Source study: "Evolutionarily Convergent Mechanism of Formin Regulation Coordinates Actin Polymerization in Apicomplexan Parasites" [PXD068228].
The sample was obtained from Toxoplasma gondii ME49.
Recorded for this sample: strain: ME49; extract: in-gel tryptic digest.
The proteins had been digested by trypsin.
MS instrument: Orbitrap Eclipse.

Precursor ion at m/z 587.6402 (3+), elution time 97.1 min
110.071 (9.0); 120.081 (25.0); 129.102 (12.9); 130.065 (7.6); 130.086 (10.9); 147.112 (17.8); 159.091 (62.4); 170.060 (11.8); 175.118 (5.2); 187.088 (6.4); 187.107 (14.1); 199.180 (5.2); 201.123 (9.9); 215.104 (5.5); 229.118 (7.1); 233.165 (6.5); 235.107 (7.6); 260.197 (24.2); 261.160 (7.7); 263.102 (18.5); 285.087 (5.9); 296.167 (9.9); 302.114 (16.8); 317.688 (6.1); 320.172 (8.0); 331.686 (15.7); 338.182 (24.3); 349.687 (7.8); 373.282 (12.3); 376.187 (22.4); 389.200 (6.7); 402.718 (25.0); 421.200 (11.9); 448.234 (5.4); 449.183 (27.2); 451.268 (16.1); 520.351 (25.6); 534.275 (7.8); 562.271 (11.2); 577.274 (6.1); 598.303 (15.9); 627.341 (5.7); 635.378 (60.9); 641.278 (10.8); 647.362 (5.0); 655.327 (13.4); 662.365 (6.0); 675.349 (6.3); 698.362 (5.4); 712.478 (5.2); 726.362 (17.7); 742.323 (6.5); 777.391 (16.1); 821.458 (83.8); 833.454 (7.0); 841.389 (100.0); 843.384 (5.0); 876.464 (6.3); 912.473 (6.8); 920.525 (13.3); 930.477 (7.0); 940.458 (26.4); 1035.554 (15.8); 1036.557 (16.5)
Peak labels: [(147.112, "y1 +K"), (260.197, "y2 +L"), (373.282, "y3 +L"), (520.351, "y4 +F"), (635.378, "y5 +D"), (821.458, "y6 +W"), (920.525, "y7 +V"), (1035.554, "y8 +D"), (201.123, "b2 +VT"), (338.182, "b3 +H"), (451.268, "b4 +L"), (598.303, "b5 +M(+15.99)"), (655.327, "b6 +G"), (726.362, "b7 +A"), (841.389, "b8 +D"), (421.200, "b8++"), (940.458, "b9 +V"), (129.102, "y1-H2O"), (130.086, "y1-NH3"), (402.718, "y6-NH3++"), (320.172, "b3-H2O"), (662.365, "b7-CH4SO"), (777.391, "b8-CH4SO"), (876.464, "b9-CH4SO"), (187.107, "DV-CO internal"), (215.104, "DV internal"), (233.165, "FL-CO internal"), (235.107, "DF-CO internal"), (261.160, "FL internal"), (263.102, "DF internal"), (302.114, "WD internal"), (376.187, "DFL internal"), (449.183, "WDF internal"), (562.271, "WDFL internal"), (110.071, "H immonium"), (120.081, "F immonium"), (159.091, "W immonium"), (1036.557, "y8 iso1")]
Sequence: VTHLM(+15.99)GADVWDFLLK
Estimated probability: 0.99
PTMs: oxidation on M5 | Monoisotopic mass: 1759.8967 Da | Precursor mass error: +1.2 ppm | Matched intensity: 82% | Bond coverage: 13 of 14 | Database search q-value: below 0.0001 | Organism: Toxoplasma gondii | Measured neutral mass: 1759.899 Da | Residues the ladder does not order: V1-T2